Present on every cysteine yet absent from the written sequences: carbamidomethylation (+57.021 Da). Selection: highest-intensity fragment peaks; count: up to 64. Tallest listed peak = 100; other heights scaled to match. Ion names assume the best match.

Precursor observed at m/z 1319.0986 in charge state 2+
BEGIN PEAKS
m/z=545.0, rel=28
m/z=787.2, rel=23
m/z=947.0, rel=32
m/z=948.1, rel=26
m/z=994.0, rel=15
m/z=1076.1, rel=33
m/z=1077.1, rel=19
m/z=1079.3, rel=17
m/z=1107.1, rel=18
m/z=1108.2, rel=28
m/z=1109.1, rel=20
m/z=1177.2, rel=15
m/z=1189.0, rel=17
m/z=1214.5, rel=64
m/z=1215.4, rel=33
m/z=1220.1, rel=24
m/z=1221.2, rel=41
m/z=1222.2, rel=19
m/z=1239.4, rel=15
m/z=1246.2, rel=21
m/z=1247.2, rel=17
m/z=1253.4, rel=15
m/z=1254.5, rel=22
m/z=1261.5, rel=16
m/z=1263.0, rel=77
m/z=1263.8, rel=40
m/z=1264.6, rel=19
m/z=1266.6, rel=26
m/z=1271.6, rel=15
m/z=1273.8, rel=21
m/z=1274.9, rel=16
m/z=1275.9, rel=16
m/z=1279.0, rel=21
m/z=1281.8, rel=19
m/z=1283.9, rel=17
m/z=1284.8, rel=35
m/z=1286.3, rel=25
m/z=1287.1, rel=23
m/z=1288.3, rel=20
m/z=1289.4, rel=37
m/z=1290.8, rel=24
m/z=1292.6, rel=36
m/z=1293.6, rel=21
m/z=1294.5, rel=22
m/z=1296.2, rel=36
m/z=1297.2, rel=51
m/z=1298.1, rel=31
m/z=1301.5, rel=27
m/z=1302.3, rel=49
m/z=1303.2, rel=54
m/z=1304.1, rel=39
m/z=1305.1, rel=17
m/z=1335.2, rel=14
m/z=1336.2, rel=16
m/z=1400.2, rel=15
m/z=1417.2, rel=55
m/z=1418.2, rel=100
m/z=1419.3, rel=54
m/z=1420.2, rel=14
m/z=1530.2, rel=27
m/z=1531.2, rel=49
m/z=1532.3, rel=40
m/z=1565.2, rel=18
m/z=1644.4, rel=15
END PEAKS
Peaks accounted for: 545.0 is y(5); 787.2 is y(8) +GGQ; 947.0 is y(9) +C; 1076.1 is y(10) +E; 1246.2 is y(12) +GL; 1303.2 is y(13) +G; 1417.2 is y(14) +N; 1530.2 is y(15) +I; 994.0 is b(9); 1107.1 is b(10) +I; 1220.1 is b(11) +I; 1286.3 is y(13)-NH3; 1400.2 is y(14)-NH3; 1079.3 is a(10); 1077.1 is y(10)+i; 1247.2 is y(12)+i; 1287.1 is y(13)-NH3+i; 1304.1 is y(13)+i
Hits:
1. LPGYGMCTNIINGGLECGGQGPDTR - 90%
Modified residues: only the fixed ones
Calculated monoisotopic mass: 2636.1781 Da
Mass error: +1.7 ppm
Intensity explained: 27%
Bond coverage: 9 of 24
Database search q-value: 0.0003
Precursor neutral mass: 2636.183 Da

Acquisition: Digest: trypsin. Peptide fragmentation: CID. Low-resolution MS/MS; allow 0.5 m/z on fragment masses.